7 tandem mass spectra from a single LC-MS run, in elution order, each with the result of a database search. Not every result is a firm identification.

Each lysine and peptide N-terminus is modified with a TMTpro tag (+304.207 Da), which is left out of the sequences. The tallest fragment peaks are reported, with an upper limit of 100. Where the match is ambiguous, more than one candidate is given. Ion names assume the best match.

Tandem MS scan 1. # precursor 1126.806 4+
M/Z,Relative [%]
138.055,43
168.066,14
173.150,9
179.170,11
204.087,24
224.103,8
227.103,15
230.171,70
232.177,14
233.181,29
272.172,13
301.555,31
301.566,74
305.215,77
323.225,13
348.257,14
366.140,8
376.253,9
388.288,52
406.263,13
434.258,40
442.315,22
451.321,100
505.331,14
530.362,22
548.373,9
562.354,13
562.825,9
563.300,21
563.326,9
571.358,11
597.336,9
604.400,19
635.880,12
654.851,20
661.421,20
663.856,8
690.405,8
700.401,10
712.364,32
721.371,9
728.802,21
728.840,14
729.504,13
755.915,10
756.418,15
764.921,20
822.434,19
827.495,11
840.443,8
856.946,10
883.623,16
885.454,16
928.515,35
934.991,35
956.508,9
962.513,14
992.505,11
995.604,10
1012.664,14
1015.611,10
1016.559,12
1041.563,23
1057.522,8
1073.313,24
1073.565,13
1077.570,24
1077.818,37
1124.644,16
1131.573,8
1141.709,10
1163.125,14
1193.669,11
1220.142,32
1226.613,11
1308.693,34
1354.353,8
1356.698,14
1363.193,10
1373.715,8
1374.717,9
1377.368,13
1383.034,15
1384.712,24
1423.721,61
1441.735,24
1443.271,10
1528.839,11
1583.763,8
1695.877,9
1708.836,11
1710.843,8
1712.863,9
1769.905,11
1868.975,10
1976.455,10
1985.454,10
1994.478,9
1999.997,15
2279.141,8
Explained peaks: {"y1": 451.32, "y2": 883.62, "y2^2": 442.32, "y3": 1012.66, "y4": 1141.71, "y4^2": 571.36, "y5^2": 635.88, "y6^2": 700.40, "y7": 1528.84, "y7^2": 764.92, "y8^2": 822.43, "b1": 434.26, "b2": 563.30, "b3": 995.60, "b4": 1124.64, "b4^2": 562.83, "y4-H2O^2": 562.35, "y7-H2O^2": 755.92, "y9-H3PO4^2": 856.95, "y10-H3PO4": 1769.91, "y10-H3PO4^2": 885.45, "y11-H3PO4": 1868.98, "y11-H3PO4^2": 934.99, "y12-H3PO4^2": 992.51, "y16-H3PO4^2": 1226.61, "b5-H3PO4": 1193.67, "b5-H3PO4^2": 597.34, "b6-H3PO4": 1308.69, "b6-H3PO4^2": 654.85, "b7-H3PO4": 1423.72, "b7-H3PO4^2": 712.36, "b8-H3PO4^2": 928.52, "b10-H3PO4^2": 1041.56, "b13-H3PO4^2": 1220.14, "a1": 406.26, "internal-PE": 227.10, "internal-KP": 530.36, "cleaved tag": 305.22, "b4^2+i": 563.33, "y7-H2O^2+i": 756.42}
Call: EEKES(ph)DDKPEIEDVGS(ph)DEEEEEKK as its M+1 isotope - 0.99
Calculated monoisotopic mass: 4502.1833 Da | Matched intensity: 47% | Order not shown by the fragments: S5-S16

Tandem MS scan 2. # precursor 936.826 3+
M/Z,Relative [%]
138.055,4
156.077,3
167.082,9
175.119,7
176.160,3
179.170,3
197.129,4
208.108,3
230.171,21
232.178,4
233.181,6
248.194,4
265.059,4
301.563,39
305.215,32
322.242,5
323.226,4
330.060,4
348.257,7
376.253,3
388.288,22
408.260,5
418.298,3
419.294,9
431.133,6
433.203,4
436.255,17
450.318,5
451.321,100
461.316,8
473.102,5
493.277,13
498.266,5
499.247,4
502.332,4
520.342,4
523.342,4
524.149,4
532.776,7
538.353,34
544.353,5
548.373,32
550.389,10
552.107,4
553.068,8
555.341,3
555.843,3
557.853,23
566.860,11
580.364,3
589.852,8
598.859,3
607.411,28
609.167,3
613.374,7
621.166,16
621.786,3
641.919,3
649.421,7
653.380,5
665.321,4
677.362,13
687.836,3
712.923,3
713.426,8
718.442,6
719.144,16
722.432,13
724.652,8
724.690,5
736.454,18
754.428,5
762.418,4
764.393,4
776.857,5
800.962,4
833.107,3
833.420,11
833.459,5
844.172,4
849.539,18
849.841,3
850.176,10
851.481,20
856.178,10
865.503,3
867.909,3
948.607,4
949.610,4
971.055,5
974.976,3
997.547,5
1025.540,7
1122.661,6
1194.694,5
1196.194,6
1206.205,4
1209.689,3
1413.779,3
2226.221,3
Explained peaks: {"y1": 451.32, "y2": 550.39, "y3": 607.41, "y4": 736.45, "y5": 849.54, "y6": 948.61, "b1": 461.32, "y4-H2O": 718.44, "b2-CH4SO": 544.35, "b4-H3PO4^2": 555.34, "b5-H3PO4^2": 598.86, "b8-H3PO4^2": 754.43, "cleaved tag": 305.22, "b4-H3PO4^2+i": 555.84, "y6+i": 949.61}
Call: RM(ox)S(ph)KSPVDS(ph)SVLEGVK as its M+1 isotope - 0.35; alternatively RM(ox)S(ph)KSPVDSS(ph)VLEGVK as its M+1 isotope - 0.30; alternatively RM(ox)S(ph)KS(ph)PVDSSVLEGVK as its M+1 isotope - 0.15; alternatively RM(ox)SKS(ph)PVDS(ph)SVLEGVK as its M+1 isotope - 0.10
These differ only in where the modification sits.

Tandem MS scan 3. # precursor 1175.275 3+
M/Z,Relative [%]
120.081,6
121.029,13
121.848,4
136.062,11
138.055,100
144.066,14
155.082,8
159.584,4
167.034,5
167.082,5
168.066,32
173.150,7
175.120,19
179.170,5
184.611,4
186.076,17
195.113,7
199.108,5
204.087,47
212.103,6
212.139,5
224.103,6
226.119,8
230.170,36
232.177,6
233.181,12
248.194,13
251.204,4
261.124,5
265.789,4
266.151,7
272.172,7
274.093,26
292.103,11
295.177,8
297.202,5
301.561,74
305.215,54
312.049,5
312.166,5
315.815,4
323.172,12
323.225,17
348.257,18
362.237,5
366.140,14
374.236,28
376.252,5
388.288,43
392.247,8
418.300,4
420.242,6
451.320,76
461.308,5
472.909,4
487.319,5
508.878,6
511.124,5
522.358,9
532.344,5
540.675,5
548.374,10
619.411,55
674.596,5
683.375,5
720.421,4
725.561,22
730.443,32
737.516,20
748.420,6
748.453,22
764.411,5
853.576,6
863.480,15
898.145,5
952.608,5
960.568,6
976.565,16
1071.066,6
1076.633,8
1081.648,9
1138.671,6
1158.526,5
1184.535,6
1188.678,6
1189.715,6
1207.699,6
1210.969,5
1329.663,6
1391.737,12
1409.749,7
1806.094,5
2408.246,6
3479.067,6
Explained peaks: {"y1": 451.32, "y2": 522.36, "y3": 619.41, "y4": 748.45, "y5": 863.48, "y6": 976.57, "b1": 737.52, "b4": 952.61, "b5": 1081.65, "b6": 1138.67, "y4-H2O": 730.44, "b7-H3PO4": 1207.70, "a3": 853.58, "internal-EEGK": 748.42, "cleaved tag": 305.22}
Call: KGSAEGS(ph)S(ph)DEEGKLVIDEPAK as its M+1 isotope - 0.99
Calculated monoisotopic mass: 3521.8050 Da | Matched intensity: 27% | Order not shown by the fragments: G2-A4, S7-V15

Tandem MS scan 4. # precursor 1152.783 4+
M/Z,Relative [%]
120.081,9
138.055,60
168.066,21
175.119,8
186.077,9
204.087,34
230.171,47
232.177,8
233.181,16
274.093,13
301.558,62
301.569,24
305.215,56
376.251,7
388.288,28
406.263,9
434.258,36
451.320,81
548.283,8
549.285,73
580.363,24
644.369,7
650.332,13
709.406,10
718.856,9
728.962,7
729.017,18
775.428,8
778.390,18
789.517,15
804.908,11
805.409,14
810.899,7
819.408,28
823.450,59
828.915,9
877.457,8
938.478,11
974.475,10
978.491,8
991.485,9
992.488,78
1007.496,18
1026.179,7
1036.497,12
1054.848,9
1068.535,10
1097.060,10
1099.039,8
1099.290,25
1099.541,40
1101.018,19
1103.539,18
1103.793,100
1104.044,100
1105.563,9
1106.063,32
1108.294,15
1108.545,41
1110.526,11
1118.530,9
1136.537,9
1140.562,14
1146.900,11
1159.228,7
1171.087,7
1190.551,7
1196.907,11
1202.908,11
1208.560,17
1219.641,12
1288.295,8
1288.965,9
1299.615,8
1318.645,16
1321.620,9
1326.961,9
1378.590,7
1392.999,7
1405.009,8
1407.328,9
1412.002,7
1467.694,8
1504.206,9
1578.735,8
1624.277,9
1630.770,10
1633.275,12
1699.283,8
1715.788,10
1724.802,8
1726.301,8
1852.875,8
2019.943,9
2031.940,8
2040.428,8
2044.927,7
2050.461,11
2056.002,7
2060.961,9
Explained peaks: {"y1": 451.32, "y2": 580.36, "y3": 709.41, "y4": 823.45, "y5": 938.48, "b1": 434.26, "b2": 549.29, "b3": 650.33, "b4": 778.39, "b5": 877.46, "b6": 992.49, "b8": 1208.56, "b14^2": 1106.06, "b22^2": 1630.77, "y6-H3PO4": 1007.50, "y7-H3PO4": 1136.54, "b6-H2O": 974.48, "b8-H2O": 1190.55, "b14-H2O^2": 1097.06, "a1": 406.26, "immonium F": 120.08, "cleaved tag": 305.22}
Call: EDTQVDSEARPMKDETFGEYRS(ph)LES(ph)DNEEK as its M+1 isotope - 0.40; alternatively EDTQVDSEARPMKDET(ph)FGEYRSLES(ph)DNEEK as its M+1 isotope - 0.25; alternatively EDTQVDSEARPMKDETFGEY(ph)RSLES(ph)DNEEK as its M+1 isotope - 0.25
These differ only in where the modification sits.

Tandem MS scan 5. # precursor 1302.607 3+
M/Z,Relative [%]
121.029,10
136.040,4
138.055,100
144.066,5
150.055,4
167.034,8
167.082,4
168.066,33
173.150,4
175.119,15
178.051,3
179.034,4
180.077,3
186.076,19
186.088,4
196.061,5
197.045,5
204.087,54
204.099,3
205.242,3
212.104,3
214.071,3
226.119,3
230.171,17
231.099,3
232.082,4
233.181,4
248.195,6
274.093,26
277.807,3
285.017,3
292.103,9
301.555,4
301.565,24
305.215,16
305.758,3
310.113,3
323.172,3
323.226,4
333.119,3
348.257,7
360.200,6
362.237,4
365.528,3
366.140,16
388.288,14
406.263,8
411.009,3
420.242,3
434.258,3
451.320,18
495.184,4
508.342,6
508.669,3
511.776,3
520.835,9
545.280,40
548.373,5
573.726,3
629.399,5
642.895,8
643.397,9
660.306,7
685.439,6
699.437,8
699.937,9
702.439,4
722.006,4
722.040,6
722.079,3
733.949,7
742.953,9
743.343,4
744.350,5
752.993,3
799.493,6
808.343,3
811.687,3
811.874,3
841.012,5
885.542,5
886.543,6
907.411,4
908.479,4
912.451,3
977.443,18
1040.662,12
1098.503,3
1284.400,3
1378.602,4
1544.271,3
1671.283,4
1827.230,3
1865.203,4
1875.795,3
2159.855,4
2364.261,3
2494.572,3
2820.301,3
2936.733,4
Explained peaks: {"y1": 175.12, "y3": 360.20, "y5": 545.28, "y6": 660.31, "b1": 406.26, "b4": 1040.66, "b4^2": 520.84, "b6^2": 642.90, "b7^2": 699.44, "b8^2": 742.95, "b9^2": 799.49, "b11^2": 885.54, "y7-CH4SO": 743.34, "b8-H2O^2": 733.95, "b10-H2O^2": 841.01, "cleaved tag": 305.22, "b6^2+i": 643.40, "b7^2+i": 699.94, "y7-CH4SO+i": 744.35}
Call: TTTKPFISITAQSSTES(ph)AQDAY(ph)M(ox)DGQGQR as its M+2 isotope - 0.10; alternatively TTTKPFISIT(ph)AQSSTES(ph)AQDAYM(ox)DGQGQR as its M+2 isotope - 0.10; alternatively TTTKPFISITAQSS(ph)TES(ph)AQDAYM(ox)DGQGQR as its M+2 isotope - 0.05; alternatively TTTKPFISITAQS(ph)STES(ph)AQDAYM(ox)DGQGQR as its M+2 isotope - 0.05
These differ only in where the modification sits.

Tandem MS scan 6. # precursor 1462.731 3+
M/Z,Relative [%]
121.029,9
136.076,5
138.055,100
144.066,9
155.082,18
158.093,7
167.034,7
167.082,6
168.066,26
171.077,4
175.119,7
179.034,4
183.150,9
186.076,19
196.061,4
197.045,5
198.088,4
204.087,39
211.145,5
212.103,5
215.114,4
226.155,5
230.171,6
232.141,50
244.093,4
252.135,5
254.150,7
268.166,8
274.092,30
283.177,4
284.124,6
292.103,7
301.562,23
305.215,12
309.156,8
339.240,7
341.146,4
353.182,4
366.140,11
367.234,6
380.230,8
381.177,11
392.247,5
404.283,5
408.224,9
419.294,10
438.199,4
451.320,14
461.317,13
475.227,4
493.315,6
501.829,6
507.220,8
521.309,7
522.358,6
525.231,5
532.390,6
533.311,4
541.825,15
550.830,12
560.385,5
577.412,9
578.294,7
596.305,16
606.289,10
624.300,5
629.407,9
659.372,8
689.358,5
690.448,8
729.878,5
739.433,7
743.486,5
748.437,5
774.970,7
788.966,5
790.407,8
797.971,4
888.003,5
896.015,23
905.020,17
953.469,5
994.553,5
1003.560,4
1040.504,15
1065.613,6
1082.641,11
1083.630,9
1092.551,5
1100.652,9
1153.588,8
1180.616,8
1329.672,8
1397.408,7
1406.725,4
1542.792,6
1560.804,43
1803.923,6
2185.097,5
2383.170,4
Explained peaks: {"y1": 175.12, "y2": 232.14, "y4": 475.23, "y6": 689.36, "y7": 790.41, "y8": 953.47, "y9": 1040.50, "y10": 1153.59, "y13": 1406.73, "y15": 1560.80, "y18": 1803.92, "y22^2": 1092.55, "b1": 461.32, "b2": 560.39, "y1-NH3": 158.09, "y2-NH3": 215.11, "y15-H2O": 1542.79, "b3-H3PO4": 629.41, "b6-H3PO4^2": 493.32, "b7-H3PO4": 1100.65, "b7-H2O": 1180.62, "b7-H3PO4^2": 550.83, "b12-H3PO4^2": 748.44, "b13-H3PO4^2": 797.97, "b15-H3PO4^2": 905.02, "a2": 532.39, "internal-GPG": 212.10, "internal-DGA": 244.09, "internal-PPG": 252.14, "internal-VPG": 254.15, "internal-PIG": 268.17, "internal-PGE": 284.12, "internal-PGPG": 309.16, "internal-DGAP": 341.15, "internal-PIGV": 367.23, "internal-PPGE": 381.18, "internal-PGPGV": 408.22, "internal-PPGEG": 438.20, "internal-PGPGVI": 521.31, "internal-PPGEGS": 525.23, "immonium Y": 136.08, "cleaved tag": 305.22}
Call: RVS(ph)RSLDGAPIGVVDQS(ph)PPGEGSVPGPGVISYTTIQDGR as its M+1 isotope - 0.70; alternatively RVSRS(ph)LDGAPIGVVDQS(ph)PPGEGSVPGPGVISYTTIQDGR as its M+1 isotope - 0.25
These differ only in where the modification sits.

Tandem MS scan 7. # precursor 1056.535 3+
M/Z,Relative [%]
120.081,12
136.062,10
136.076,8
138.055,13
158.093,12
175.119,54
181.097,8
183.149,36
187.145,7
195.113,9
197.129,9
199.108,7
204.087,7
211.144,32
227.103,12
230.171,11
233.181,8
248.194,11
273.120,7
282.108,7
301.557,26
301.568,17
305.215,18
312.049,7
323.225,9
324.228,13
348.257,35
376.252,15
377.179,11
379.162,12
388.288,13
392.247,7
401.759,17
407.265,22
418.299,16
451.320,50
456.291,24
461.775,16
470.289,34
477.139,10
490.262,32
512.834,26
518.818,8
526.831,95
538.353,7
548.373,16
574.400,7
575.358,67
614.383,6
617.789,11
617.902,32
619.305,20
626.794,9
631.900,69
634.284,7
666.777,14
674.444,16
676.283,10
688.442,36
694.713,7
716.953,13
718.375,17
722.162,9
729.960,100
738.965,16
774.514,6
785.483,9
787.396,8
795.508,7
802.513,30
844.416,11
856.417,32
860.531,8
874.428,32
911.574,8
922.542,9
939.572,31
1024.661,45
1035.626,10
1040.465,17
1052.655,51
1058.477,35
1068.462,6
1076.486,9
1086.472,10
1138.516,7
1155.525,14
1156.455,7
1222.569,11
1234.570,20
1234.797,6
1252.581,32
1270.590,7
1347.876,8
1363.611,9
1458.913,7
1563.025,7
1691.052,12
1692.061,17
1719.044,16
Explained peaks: {"y1": 175.12, "y3": 377.18, "y4": 490.26, "y5": 619.31, "y6": 718.38, "b1": 418.30, "b2": 574.40, "b4": 802.51, "b4^2": 401.76, "b5": 939.57, "b5^2": 470.29, "b6": 1052.66, "b6^2": 526.83, "b7^2": 575.36, "b8^2": 631.90, "b9^2": 688.44, "b10^2": 738.97, "b11^2": 795.51, "b12": 1719.04, "y1-NH3": 158.09, "y2-NH3": 273.12, "y7-H3PO4": 787.40, "y8-H3PO4": 874.43, "y10-H3PO4": 1156.46, "b4-NH3": 785.48, "b5-NH3": 922.54, "b5-NH3^2": 461.78, "b6-NH3": 1035.63, "b10-H2O": 1458.91, "b10-H2O^2": 729.96, "a4": 774.51, "a5": 911.57, "a6": 1024.66, "a12": 1691.05, "internal-LP-CO": 183.15, "internal-PP": 195.11, "internal-EP-CO": 199.11, "internal-LP": 211.14, "internal-EP": 227.10, "internal-LPL": 324.23, "internal-PPS(ph)D": 477.14, "cleaved tag": 305.22, "a12+i": 1692.06}
Call: LRVEHLPLLTIEPPS(ph)DSS(ph)VELSDR as its M+1 isotope - 0.80; alternatively LRVEHLPLLTIEPPS(ph)DS(ph)SVELSDR as its M+1 isotope - 0.05; alternatively LRVEHLPLLT(ph)IEPPSDSS(ph)VELSDR as its M+1 isotope - 0.05; alternatively LRVEHLPLLTIEPPSDS(ph)S(ph)VELSDR as its M+1 isotope - 0.05
These differ only in where the modification sits.

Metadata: The sample was obtained from Mus musculus. Brains lysed, digested, labeled with 16 TMT tags and pooled; basic pH RP fractionation, 95% phosphopeptide enrichment and 5% whole proteome; nano-LC 2.5 h (proteome) or 4 h (phospho) gradient on Q Exactive HF. Sample details: material: brain. The digestion used trypsin. Instrument: Q Exactive HF (fragmentation by HCD).